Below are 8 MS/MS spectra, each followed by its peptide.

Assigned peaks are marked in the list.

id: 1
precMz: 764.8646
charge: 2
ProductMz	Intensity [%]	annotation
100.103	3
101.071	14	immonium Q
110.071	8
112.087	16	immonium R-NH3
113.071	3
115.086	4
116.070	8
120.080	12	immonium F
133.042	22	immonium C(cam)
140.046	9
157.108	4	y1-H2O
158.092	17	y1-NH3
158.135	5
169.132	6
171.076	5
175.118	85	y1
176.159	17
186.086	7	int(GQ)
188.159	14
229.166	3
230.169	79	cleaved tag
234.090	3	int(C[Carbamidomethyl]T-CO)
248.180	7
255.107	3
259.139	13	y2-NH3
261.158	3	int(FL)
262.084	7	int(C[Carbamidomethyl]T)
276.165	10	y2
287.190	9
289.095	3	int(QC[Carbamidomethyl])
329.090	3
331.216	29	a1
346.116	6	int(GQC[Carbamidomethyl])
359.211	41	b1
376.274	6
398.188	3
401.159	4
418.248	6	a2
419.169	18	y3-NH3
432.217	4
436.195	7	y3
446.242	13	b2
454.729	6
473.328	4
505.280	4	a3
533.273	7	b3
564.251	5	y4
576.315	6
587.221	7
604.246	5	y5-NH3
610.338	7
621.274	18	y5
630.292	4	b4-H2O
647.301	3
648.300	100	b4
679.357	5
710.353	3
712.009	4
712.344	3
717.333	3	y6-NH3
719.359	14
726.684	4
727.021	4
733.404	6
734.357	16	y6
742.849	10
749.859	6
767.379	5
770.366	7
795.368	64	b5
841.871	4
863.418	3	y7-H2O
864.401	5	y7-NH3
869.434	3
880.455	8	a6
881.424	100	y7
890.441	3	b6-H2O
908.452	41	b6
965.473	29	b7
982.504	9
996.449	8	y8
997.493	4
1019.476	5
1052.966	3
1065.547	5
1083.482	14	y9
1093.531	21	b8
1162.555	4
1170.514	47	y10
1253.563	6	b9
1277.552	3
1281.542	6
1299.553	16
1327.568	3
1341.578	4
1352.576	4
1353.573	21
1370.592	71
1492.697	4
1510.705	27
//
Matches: {"[TMT6plex]-ESSDFLGQC[Carbamidomethyl]TR": 0.99}
Calculated monoisotopic mass: 1527.7190 Da
Mass error: -2.9 ppm
Backbone bonds with an ion: 10 of 10
Protein: Clu domain-containing protein (NEMVEDRAFT_v1g60050, A7RFD0)
Protein positions: 1109-1119
Protein's organism: Nematostella vectensis
Observed mass: 1527.715 Da
Residues the ladder does not order: none

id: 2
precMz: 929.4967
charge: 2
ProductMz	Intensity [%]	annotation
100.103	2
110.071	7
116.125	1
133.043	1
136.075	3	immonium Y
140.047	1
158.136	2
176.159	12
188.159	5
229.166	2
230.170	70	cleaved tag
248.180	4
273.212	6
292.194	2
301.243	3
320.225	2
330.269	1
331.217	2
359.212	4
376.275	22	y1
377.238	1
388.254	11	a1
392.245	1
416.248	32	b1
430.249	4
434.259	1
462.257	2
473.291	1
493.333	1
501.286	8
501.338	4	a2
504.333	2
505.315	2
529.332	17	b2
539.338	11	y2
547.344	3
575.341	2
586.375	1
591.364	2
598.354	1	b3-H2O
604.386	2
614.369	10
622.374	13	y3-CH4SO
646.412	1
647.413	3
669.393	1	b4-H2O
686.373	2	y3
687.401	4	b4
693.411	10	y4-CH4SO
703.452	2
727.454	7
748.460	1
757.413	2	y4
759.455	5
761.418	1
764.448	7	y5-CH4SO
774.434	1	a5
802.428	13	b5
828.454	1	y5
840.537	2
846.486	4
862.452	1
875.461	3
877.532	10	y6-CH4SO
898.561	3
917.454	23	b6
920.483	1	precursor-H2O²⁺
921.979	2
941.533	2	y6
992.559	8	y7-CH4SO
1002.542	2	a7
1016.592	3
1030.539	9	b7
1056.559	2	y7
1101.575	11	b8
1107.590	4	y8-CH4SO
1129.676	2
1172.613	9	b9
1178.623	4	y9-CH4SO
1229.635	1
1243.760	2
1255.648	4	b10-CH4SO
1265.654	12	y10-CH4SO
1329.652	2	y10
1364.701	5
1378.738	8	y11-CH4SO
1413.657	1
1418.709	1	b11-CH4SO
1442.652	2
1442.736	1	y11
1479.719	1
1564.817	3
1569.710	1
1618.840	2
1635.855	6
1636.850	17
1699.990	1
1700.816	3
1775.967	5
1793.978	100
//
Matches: {"[TMT6plex]-WISADDLAAM[Oxidation]YK[TMT6plex]": 0.99}
Calculated monoisotopic mass: 1856.9748 Da
Mass error: +2.2 ppm
Backbone bonds with an ion: 10 of 11
Protein: Enolase (NEMVEDRAFT_v1g229475, A7S5Z0)
Protein positions: 271-282
Protein's organism: Nematostella vectensis
Observed mass: 1856.979 Da
Residues the ladder does not order: S3-A4

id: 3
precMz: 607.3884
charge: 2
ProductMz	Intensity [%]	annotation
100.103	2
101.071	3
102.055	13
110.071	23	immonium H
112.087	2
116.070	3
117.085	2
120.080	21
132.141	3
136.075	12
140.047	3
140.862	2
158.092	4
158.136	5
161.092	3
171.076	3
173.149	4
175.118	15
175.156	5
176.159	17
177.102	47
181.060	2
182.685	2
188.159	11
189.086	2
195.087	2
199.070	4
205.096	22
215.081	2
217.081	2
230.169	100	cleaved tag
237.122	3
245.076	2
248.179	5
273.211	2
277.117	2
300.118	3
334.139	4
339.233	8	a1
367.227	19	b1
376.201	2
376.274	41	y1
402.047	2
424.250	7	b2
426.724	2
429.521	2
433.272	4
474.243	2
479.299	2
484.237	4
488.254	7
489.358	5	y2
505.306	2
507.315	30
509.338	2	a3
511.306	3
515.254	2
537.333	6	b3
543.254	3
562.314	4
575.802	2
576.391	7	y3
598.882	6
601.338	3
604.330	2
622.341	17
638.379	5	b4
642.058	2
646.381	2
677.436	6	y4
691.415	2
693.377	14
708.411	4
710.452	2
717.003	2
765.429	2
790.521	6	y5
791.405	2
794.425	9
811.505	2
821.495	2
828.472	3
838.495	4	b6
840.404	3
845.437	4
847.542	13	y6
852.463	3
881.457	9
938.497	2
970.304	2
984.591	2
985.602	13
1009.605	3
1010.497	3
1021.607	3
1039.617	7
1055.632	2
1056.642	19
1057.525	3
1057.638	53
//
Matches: {"[TMT6plex]-HGLTSIK[TMT6plex]": 0.99}
Calculated monoisotopic mass: 1212.7596 Da
Mass error: +2.2 ppm
Backbone bonds with an ion: 6 of 6
Protein: Translocon-associated protein subunit beta (NEMVEDRAFT_v1g247094, A7SSC3)
Protein positions: 77-83
Protein's organism: Nematostella vectensis
Observed mass: 1212.762 Da
Residues the ladder does not order: none

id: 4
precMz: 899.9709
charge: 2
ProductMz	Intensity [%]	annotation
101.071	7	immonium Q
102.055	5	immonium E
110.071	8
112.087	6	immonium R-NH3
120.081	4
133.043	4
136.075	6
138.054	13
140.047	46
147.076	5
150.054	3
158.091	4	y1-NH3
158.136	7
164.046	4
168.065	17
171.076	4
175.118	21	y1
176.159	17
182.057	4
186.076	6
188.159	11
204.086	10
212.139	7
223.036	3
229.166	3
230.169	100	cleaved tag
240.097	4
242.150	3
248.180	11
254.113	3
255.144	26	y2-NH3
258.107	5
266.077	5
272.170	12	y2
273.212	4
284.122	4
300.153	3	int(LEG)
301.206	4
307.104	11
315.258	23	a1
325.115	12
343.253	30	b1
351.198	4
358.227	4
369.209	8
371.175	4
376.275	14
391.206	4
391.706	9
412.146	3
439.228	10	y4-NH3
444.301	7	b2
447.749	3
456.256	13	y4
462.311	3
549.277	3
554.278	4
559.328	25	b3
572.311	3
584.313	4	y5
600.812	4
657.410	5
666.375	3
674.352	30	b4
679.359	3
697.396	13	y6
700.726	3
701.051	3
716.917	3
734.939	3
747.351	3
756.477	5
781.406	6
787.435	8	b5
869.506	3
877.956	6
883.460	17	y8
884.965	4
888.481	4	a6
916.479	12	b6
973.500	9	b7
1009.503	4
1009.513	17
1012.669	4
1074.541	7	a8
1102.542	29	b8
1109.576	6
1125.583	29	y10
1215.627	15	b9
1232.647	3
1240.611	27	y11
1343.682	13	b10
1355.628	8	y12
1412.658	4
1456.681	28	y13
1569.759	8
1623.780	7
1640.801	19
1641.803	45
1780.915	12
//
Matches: {"[TMT6plex]-ITDDLEGEIQPSPR": 0.99}
Calculated monoisotopic mass: 1797.9311 Da
Mass error: -2.2 ppm
Backbone bonds with an ion: 12 of 13
Protein: Kelch domain-containing protein 2 (NEMVEDRAFT_v1g197035, A7RH20)
Protein positions: 124-137
Protein's organism: Nematostella vectensis
Observed mass: 1797.927 Da
Residues the ladder does not order: P11-S12

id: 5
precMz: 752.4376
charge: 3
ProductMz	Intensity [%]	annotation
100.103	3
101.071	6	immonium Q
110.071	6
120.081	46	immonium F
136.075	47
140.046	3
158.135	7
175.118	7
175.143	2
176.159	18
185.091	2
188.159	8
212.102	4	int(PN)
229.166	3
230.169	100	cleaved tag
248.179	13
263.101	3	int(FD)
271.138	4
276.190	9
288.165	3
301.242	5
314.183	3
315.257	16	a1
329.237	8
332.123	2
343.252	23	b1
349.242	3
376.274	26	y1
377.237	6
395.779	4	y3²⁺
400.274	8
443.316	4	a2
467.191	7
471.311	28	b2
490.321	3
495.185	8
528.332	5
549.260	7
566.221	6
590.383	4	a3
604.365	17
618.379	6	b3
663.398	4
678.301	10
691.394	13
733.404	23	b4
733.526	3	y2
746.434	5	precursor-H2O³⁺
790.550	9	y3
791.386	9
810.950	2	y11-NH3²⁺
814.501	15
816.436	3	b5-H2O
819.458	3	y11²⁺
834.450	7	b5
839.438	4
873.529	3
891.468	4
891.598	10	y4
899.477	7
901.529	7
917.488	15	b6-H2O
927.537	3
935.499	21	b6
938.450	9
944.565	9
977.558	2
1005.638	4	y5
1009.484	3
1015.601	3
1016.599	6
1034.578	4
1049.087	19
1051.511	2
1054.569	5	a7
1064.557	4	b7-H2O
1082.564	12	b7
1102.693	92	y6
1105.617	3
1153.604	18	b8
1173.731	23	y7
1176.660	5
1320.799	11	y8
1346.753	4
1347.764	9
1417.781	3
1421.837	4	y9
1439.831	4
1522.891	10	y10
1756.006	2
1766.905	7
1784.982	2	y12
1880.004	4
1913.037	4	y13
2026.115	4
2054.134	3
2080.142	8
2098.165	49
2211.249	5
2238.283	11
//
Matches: {"[TMT6plex]-LQFDTTFAPNTGK[TMT6plex]K[TMT6plex]": 0.99}
Calculated monoisotopic mass: 2254.2930 Da
Mass error: -0.9 ppm
Backbone bonds with an ion: 13 of 13
Protein: Voltage-dependent anion-selective channel protein 2 (NEMVEDRAFT_v1g194326, A7SWS9)
Protein positions: 98-111
Protein's organism: Nematostella vectensis
Observed mass: 2254.291 Da
Residues the ladder does not order: none

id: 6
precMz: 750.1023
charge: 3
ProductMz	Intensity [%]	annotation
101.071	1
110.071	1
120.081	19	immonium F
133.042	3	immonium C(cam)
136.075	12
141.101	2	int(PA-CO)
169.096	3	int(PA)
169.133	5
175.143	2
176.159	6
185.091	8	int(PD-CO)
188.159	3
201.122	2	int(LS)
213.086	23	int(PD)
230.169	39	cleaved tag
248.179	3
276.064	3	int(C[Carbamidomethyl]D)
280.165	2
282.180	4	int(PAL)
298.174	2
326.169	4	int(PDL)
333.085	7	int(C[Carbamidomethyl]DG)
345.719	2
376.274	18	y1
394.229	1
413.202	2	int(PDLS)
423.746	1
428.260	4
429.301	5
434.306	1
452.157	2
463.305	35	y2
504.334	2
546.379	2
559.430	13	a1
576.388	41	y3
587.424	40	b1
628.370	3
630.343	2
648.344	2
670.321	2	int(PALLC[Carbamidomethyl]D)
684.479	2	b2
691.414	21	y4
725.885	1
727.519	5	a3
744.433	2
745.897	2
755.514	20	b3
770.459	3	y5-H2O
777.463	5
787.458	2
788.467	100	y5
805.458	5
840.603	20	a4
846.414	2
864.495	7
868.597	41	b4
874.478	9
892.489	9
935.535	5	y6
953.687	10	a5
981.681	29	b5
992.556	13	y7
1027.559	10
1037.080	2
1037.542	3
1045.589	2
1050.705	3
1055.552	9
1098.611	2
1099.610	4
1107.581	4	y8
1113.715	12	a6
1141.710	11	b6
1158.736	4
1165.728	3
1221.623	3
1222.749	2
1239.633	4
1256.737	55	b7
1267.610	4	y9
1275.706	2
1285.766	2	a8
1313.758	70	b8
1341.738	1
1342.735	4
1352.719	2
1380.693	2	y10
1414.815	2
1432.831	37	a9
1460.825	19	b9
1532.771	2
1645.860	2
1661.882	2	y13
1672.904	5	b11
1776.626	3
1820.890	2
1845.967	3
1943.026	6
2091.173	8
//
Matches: {"[TMT6plex]-K[TMT6plex]PALLC[Carbamidomethyl]DGFPDLSK[TMT6plex]": 0.99}
Calculated monoisotopic mass: 2247.2906 Da
Mass error: -2.4 ppm
Backbone bonds with an ion: 13 of 13
Observed mass: 2247.285 Da
Residues the ladder does not order: none

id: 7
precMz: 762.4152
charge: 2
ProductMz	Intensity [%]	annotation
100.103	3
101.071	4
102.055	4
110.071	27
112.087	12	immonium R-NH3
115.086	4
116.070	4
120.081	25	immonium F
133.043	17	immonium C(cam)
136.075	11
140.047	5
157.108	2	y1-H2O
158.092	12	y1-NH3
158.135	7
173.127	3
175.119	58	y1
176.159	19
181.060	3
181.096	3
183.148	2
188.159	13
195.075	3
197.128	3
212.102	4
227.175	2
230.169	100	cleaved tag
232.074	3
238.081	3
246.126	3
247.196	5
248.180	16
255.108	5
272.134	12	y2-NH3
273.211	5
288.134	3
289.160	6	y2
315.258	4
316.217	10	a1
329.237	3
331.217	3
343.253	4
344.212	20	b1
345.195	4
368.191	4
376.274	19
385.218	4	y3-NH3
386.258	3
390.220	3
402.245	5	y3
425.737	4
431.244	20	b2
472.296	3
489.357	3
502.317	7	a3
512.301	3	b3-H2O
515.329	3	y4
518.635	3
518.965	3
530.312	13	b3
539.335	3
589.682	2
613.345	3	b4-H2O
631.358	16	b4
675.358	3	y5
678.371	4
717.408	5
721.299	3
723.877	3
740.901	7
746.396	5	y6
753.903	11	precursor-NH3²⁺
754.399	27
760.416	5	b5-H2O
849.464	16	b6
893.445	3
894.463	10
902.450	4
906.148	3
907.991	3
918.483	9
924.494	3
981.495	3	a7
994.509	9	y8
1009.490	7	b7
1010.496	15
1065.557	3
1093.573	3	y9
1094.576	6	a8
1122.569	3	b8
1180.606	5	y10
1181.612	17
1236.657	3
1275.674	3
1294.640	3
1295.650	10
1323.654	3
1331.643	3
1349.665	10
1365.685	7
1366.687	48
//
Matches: {"[TMT6plex]-NSVTFAC[Carbamidomethyl]LLNR": 0.99}
Calculated monoisotopic mass: 1522.8129 Da
Mass error: +1.9 ppm
Backbone bonds with an ion: 10 of 10
Protein: RNA 3'-terminal phosphate cyclase (NEMVEDRAFT_v1g106626, A7S6R8)
Protein positions: 7-17
Protein's organism: Nematostella vectensis
Observed mass: 1522.816 Da
Residues the ladder does not order: none

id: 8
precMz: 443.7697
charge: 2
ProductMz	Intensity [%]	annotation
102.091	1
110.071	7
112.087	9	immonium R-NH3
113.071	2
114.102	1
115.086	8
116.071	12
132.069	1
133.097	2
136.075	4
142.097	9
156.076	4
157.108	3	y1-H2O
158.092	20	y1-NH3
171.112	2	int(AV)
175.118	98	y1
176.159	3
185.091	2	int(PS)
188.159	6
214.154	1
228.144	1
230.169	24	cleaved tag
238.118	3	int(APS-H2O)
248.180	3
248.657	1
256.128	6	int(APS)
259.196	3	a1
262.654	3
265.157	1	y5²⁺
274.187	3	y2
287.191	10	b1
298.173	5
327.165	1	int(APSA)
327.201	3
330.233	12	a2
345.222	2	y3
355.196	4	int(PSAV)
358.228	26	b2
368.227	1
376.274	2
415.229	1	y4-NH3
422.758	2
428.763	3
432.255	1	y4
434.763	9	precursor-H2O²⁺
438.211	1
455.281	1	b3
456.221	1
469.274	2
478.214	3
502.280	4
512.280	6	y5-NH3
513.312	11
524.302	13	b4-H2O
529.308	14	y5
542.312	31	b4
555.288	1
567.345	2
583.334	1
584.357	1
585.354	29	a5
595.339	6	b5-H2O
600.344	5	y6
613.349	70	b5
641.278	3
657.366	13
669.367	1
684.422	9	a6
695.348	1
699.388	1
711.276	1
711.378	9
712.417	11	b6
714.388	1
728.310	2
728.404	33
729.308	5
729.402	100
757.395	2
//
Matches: {"[TMT6plex]-GAPSAVR": 0.99}
Calculated monoisotopic mass: 885.5235 Da
Mass error: +1.5 ppm
Backbone bonds with an ion: 6 of 6
Protein: Eukaryotic translation initiation factor 2A (NEMVEDRAFT_v1g243561, A7S8G4)
Protein positions: 193-199
Protein's organism: Nematostella vectensis
Observed mass: 885.525 Da
Residues the ladder does not order: none

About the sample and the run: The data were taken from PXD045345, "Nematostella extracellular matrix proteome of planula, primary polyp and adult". The sample under study is from Nematostella vectensis. Protein cleavage by trypsin. The data come from Q Exactive.